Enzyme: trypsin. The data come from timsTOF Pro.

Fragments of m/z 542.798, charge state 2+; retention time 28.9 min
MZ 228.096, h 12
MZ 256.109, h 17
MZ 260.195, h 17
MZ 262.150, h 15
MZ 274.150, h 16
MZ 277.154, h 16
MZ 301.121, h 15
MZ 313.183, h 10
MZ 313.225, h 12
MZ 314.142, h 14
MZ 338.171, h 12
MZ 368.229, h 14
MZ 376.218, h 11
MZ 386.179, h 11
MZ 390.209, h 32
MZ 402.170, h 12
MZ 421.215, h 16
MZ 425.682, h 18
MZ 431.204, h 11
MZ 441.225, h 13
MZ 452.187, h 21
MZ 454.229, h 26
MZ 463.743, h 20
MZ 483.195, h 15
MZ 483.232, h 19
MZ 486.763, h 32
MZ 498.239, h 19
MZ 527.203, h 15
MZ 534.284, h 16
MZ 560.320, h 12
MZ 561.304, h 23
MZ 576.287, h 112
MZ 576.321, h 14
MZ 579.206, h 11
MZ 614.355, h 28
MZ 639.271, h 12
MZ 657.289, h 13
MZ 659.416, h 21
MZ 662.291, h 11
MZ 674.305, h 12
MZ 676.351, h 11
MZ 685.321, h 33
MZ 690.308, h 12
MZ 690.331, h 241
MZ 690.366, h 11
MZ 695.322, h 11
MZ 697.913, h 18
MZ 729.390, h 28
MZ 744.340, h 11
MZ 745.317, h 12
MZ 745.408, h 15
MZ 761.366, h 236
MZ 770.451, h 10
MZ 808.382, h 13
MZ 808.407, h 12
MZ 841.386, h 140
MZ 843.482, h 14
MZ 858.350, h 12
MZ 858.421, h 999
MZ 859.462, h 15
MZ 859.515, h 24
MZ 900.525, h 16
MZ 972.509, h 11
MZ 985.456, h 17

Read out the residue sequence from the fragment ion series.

Precursor neutral mass is 1083.581 Da (m/z 542.798, charge state 2+).

Reading from the C-terminal end, the y series starts at water plus a proton (19.018):
y2 262.150: +243.132 = a gap (could be D + K, or R + S, in either order)
y3 390.209: +128.059 = Q
y4 576.287: +186.078 = W
y5 690.331: +114.044 = N
y6 761.366: +71.035 = A
y7 858.421: +97.055 = P
Last y ion to MH+: 226.17 = a mass that would fit L/I + L/I

The steps fix <gap 226.17>PANWQ<gap 243.132>, where a mass stands for residues that they leave open.

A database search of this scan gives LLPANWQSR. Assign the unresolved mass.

226.17 = LL (calculated 226.168)
243.132 = SR (calculated 243.133)
Peptide mass: 1083.583 Da (calculated).

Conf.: confident
Fragment matches: y2 262.150 | y3 390.209 | y4 576.287 | y5 690.331 | y6 761.366 | y7 858.421 | y6-NH3 744.340 | y7-NH3 841.386 | p-NH3²⁺ 534.284